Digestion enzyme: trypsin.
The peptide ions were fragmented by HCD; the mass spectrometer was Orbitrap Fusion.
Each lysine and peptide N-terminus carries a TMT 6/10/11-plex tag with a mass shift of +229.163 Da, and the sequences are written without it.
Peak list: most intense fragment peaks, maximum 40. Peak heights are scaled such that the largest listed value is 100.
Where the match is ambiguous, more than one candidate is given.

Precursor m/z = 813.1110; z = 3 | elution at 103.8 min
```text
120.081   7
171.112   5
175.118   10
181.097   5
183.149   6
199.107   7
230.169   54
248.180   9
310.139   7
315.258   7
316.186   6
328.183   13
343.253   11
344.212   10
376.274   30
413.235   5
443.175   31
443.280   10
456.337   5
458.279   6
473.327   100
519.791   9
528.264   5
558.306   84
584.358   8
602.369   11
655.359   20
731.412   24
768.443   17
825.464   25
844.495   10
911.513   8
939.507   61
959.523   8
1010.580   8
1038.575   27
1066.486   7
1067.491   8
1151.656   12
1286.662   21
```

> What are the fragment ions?
376.274 is y1+ +K; 473.327 is y2+ +P; 602.369 is y3+ +E; 731.412 is y4+ +E; 844.495 is y5+ +I; 959.523 is y6+ +D; 1286.662 is y9+ +PTE; 344.212 is b1+ +N; 443.280 is b2+ +V; 558.306 is b3+ +D; 655.359 is b4+ +P; 768.443 is b5+ +L; 825.464 is b6+ +G; 939.507 is b7+ +N; 1038.575 is b8+ +V; 1151.656 is b9+ +I; 584.358 is y3-H2O+; 911.513 is a7+; 1010.580 is a8+; 171.112 is int. LG; 181.097 is int. PT-H2O; 199.107 is int. PT; 443.175 is int. PTED; 230.169 is tag ion

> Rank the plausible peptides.
NVDPLGNVIPTEDIEEPK (prob. 99%)

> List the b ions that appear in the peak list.
b1, b2, b3, b4, b5, b6, b7, b8 and b9.

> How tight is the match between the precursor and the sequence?
The calculated m/z is 813.1124, so the error is -1.7 ppm.

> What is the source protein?
Endoribonuclease Dcr-2 (Dcr-2, A1ZAW0), residues 1042 to 1059; the same sequence is also encoded elsewhere (other genes: 1).